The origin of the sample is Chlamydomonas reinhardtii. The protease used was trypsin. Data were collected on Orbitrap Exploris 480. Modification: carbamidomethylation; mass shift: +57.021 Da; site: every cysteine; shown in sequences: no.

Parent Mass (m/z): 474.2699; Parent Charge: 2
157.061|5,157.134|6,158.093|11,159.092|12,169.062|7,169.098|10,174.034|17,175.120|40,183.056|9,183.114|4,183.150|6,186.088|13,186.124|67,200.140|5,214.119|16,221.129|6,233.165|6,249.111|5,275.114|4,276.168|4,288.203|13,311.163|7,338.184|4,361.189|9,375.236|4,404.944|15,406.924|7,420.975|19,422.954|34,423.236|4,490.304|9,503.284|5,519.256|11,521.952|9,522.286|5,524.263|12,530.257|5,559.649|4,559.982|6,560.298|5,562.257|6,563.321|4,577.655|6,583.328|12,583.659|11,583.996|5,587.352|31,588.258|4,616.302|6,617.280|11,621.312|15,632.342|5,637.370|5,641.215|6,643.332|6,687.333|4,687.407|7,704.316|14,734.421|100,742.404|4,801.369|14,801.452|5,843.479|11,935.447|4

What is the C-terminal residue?
R, that is, arginine.

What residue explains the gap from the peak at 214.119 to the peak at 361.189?
The interval measures 147.070 and matches phenylalanine (F), residue mass 147.068.

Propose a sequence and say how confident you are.
NVFIGELR
Chance of being right: 90%
Other contenders: n/a

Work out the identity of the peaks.
175.120 y1
288.203 y2
587.352 y5
734.421 y6
214.119 b2
361.189 b3
158.093 y1-NH3
186.124 a2